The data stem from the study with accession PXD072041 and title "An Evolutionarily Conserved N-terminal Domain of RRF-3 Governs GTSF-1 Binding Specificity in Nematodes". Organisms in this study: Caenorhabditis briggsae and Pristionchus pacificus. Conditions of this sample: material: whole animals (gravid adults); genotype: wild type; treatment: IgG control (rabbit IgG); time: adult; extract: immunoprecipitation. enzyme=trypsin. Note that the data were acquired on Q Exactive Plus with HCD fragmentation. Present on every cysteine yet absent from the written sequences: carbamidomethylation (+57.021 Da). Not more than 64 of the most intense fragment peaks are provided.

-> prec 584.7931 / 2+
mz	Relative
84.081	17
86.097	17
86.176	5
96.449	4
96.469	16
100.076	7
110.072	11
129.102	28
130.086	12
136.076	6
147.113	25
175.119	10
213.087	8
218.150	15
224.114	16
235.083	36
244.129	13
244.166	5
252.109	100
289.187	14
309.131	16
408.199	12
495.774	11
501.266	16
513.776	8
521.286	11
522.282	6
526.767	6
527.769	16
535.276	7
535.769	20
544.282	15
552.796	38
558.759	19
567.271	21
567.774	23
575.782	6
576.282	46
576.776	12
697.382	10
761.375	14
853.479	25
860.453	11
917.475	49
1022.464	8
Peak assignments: [(147.113, "y1"), (218.150, "y2"), (289.187, "y3"), (501.266, "y5"), (860.453, "y8"), (917.475, "y9"), (527.769, "y10++"), (252.109, "b2"), (309.131, "b3"), (408.199, "b4"), (521.286, "b5"), (1022.464, "b10"), (129.102, "y1-H2O"), (130.086, "y1-NH3"), (853.479, "y9-CH4SO"), (495.774, "y10-CH4SO++"), (235.083, "b2-NH3"), (224.114, "a2"), (552.796, "precursor-CH4SO++"), (575.782, "precursor-H2O++"), (576.282, "precursor-NH3++"), (213.087, "int. PD"), (84.081, "immonium K-NH3"), (86.097, "immonium L/I"), (110.072, "immonium H")]
ID: NHGVIM(ox)PDAAK
Reliability: 99%
Elemental formula: C49H81N15O16S | Calculated mass: 1167.5706 Da | Precursor error: +0.9 ppm | Cleavages seen: 9 of 10 | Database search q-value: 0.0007 | Protein match: Probable methylmalonate-semialdehyde/malonate-semialdehyde dehydrogenase [acylating], mitochondrial (WBGene00108100, A0A2A6CZ33) | Location: 274-284 | Precursor neutral mass: 1167.572 Da | Residues whose order the peaks leave open: P7-D8